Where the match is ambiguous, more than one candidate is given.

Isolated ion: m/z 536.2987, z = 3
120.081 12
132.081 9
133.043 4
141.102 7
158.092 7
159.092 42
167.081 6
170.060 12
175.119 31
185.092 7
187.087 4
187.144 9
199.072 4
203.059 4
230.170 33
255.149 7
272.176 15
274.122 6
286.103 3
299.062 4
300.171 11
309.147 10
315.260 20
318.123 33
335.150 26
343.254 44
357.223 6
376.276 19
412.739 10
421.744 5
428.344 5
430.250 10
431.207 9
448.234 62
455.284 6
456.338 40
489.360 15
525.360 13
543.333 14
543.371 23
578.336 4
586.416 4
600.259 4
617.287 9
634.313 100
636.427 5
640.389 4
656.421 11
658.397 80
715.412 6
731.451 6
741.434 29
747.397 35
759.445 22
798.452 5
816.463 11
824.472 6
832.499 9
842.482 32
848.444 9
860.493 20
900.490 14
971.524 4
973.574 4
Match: [TMT6plex]-ILSDTTLWLC[Carbamidomethyl]R
Confidence in the match: high
Chemical formula: C69[13C]4H120N17[15N]O20S
Theoretical neutral mass: 1605.8752 Da
Error: -0.5 ppm
Explained intensity: 76%
Bonds covered: 10 of 10
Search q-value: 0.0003
Residues whose order the peaks leave open: none
Fragment matches: 175.119 -> y1 | 335.150 -> y2 | 448.234 -> y3 | 634.313 -> y4 | 747.397 -> y5 | 848.444 -> y6 | 343.254 -> b1 | 456.338 -> b2 | 543.371 -> b3 | 658.397 -> b4 | 759.445 -> b5 | 860.493 -> b6 | 973.574 -> b7 | 158.092 -> y1-17 | 318.123 -> y2-17 | 431.207 -> y3-17 | 617.287 -> y4-17 | 309.147 -> y4-17^2+ | 525.360 -> b3-18 | 640.389 -> b4-18 | 741.434 -> b5-18 | 842.482 -> b6-18 | 315.260 -> a1 | 428.344 -> a2 | 731.451 -> a5 | 832.499 -> a6 | 272.176 -> int(LW-28) | 274.122 -> int(LC[Carbamidomethyl]) | 300.171 -> int(LW) | 133.043 -> immonium C(cam) | 159.092 -> immonium W | 230.170 -> intact tag

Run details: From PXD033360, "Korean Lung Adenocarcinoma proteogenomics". This sample is of Homo sapiens origin. Conditions of this sample: material: lung tissue; clinical group: never-smoker lung adenocarcinoma without EGFR or ALK alteration; extract: tryptic peptides, high-pH reversed-phase fraction, global proteome; fraction: 21. Proteins were subjected to digestion with trypsin. MS/MS on Q Exactive, fragmentation by HCD.